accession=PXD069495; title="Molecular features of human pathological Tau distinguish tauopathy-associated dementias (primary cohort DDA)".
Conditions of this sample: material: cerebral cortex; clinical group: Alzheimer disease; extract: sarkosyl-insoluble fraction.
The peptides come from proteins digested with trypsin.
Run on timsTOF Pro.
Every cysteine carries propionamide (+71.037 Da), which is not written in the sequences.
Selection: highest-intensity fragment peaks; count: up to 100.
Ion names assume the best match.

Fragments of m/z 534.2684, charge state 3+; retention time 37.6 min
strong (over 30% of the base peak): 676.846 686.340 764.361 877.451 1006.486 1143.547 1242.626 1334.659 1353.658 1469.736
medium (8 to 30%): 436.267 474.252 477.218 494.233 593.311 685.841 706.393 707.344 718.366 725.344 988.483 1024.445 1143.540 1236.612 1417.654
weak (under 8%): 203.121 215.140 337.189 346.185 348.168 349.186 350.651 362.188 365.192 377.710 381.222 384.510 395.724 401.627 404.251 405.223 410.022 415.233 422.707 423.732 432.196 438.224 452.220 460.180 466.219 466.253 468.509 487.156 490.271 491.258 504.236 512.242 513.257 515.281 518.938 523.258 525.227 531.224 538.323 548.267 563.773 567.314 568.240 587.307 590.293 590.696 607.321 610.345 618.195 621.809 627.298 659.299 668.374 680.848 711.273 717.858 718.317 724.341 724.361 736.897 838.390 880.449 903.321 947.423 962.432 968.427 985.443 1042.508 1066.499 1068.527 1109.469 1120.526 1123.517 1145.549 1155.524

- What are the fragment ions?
  404.251 y4+; 707.344 y6+; 764.361 y7+; 877.451 y8+; 1006.486 y9+; 1143.547 y10+; 1242.626 y11+; 621.809 y11++; 685.841 y12++; 1469.736 y13+; 724.341 b6+; 515.281 y5-H2O+; 988.483 y9-H2O+; 563.773 y10-NH3++; 1353.658 y12-NH3+; 676.846 y12-H2O++; 203.121 a2+; 365.192 QVH internal; 494.233 QVHE internal; 686.340 y12++ isotope

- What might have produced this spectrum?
  MVQVHELGCEGISK (very high, 99%)

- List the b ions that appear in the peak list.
  b6.